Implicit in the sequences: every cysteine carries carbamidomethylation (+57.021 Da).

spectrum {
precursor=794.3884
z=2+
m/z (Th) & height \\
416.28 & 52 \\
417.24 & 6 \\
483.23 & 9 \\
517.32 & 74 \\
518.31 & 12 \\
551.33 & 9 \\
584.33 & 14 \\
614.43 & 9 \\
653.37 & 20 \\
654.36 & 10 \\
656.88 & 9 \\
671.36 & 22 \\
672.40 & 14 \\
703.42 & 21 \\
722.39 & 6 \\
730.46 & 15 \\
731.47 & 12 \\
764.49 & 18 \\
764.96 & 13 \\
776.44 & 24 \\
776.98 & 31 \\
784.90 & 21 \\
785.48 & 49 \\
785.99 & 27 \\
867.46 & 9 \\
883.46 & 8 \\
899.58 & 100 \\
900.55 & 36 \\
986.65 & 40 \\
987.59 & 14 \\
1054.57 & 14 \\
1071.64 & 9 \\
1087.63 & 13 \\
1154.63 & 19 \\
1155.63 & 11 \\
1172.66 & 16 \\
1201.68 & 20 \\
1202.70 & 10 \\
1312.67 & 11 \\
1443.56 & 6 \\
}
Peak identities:
  416.28 y4
  417.24 y4 M+1
  483.23 b5-H2O
  517.32 y5
  518.31 y5 M+1
  584.33 b6-H2O
  671.36 b7-H2O
  703.42 y6
  785.48 parent-H2O²⁺
  867.46 b9-H2O
  899.58 y8
  900.55 y8 M+1
  986.65 y9
  987.59 y9 M+1
  1054.57 b10-NH3
  1071.64 b10
  1087.63 y10
  1154.63 b11-H2O
  1172.66 b11
  1201.68 y11
  1202.70 y11 M+1
Possible sequences:
1. EGTVNTSPVWTPSGR (prob. 99%)
Precursor mass error: -4.2 ppm | Intensity explained: 67% | Backbone bonds with an ion: 7 of 14 | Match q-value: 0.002 | Protein's organism: Acidithiobacillus caldus | Neutral mass: 1586.762 Da

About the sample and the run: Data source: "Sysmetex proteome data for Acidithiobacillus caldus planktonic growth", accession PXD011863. Origin (species): Acidithiobacillus caldus. Sample conditions: material: planktonic cells. Digestion enzyme: trypsin. MS/MS acquired on LTQ Orbitrap Elite. MS2 resolution: low (0.5 m/z tolerance).